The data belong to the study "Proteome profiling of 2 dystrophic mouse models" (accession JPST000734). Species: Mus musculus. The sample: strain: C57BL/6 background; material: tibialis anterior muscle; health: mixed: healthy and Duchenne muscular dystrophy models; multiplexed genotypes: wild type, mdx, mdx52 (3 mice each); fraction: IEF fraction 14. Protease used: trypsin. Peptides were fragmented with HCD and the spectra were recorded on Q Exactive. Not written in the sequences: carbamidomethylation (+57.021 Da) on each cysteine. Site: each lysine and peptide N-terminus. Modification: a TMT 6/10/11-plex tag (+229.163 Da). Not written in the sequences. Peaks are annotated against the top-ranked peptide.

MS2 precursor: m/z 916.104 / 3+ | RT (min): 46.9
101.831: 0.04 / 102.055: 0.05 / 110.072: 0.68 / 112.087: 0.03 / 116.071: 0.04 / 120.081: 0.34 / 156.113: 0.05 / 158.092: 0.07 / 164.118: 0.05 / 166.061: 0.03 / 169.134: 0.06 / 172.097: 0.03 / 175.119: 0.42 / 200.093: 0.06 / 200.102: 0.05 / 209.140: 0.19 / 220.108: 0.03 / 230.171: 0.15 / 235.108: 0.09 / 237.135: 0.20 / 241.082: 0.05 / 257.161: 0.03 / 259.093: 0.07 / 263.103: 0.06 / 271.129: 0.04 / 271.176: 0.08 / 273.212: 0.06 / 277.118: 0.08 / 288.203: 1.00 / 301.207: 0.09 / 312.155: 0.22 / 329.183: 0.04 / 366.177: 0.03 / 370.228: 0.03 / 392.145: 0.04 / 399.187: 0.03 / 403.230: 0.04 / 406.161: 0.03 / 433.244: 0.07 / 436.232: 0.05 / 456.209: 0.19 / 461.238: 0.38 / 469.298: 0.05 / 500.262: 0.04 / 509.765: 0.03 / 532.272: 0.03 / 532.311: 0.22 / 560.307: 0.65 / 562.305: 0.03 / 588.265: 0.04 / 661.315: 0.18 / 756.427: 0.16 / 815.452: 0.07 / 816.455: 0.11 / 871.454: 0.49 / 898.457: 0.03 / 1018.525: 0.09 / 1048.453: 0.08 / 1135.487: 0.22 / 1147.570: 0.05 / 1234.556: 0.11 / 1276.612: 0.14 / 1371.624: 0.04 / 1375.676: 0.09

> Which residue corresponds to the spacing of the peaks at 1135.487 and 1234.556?
Taking the difference yields 99.069, in agreement with valine (V), residue mass 99.068.

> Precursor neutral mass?
(m/z − 1.00728) × 3 = 2745.290 Da.

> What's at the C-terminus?
Arginine, R.

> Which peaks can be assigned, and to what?
| m/z | ion |
|---|---|
| 288.203 | y2 |
| 110.072 | Imm-H |
| 560.307 | b3 |
| 871.454 | b6 |
| 175.119 | y1 |
| 461.238 | b2 |
| 120.081 | Imm-F |
| 532.311 | a3 |
| 1135.487 | y10 |
| 312.155 | internal PVD |
| 237.135 | internal VH |
| 209.140 | internal VH-CO |
| 661.315 | y5 |
| 756.427 | b5 |
| 230.171 | intact tag |
| 1276.612 | b9 |
| 1234.556 | y11 |
| 1018.525 | b7 |
| 301.207 | b1 |
| 235.108 | internal DF-CO |
| 1375.676 | b10 |
| 271.176 | y2-NH3 |
| 277.118 | internal FE |
| 1048.453 | y9 |
| 433.244 | a2 |
| 158.092 | y1-NH3 |
| 259.093 | internal EE |
| 263.103 | internal DF |
| 273.212 | a1 |
| 1147.570 | b8 |
| 241.082 | internal EE-H2O |
| 102.055 | Imm-E |
| 392.145 | internal DFE |
| 1371.624 | y12 |
| 403.230 | y3 |
| 588.265 | internal PVDFE |
| 532.272 | y4 |
| 366.177 | internal EVH |
| 406.161 | internal FEE |
| 112.087 | Imm-R-NH3 |

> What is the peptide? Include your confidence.
ACVPVDFEEVHVSSNADEEDIR
Confidence: very high, 99%

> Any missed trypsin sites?
None.